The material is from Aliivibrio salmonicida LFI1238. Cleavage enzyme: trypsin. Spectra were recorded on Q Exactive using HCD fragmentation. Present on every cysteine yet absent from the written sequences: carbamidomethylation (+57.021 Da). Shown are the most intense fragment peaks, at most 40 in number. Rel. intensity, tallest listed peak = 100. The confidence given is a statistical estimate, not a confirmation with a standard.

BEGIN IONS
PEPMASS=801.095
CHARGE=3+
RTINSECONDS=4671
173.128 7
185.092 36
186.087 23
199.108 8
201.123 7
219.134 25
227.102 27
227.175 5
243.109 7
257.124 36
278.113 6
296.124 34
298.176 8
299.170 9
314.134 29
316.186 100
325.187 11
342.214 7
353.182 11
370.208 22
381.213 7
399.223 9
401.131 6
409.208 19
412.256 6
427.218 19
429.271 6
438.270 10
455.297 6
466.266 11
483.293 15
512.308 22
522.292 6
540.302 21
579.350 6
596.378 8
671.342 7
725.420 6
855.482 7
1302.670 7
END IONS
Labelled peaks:
219.134  y2 +SI
316.186  y3 +P
429.271  y4 +L
855.482  y8
186.087  b2 +AN
257.124  b3 +A
370.208  b4 +L
483.293  b5 +L
596.378  b6 +L
725.420  b7 +E
1302.670  b12
201.123  y2-H2O
298.176  y3-H2O
353.182  b4-NH3
466.266  b5-NH3
579.350  b6-NH3
342.214  a4
455.297  a5
185.092  int PS
199.108  int PE-CO
227.102  int PE
227.175  int LL
243.109  int NQ
278.113  int YN
296.124  int PES-H2O
299.170  int NAL
314.134  int PES
412.256  int NALL
427.218  int PESL
540.302  int PESLL
Putative IDs:
* ANALLLEATYNQLMPESLLPSI 0.99
Mods: none
Monoisotopic mass: 2400.2610 Da
Matched intensity: 83%
Bonds covered: 11 of 21
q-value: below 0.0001
Source protein: Histidine ammonia-lyase (hutH, B6ERX8)
Observed mass: 2400.263 Da
Residues the ladder does not order: A1-N2, A8-Q12, L13-M14, P15-L18, S21-I22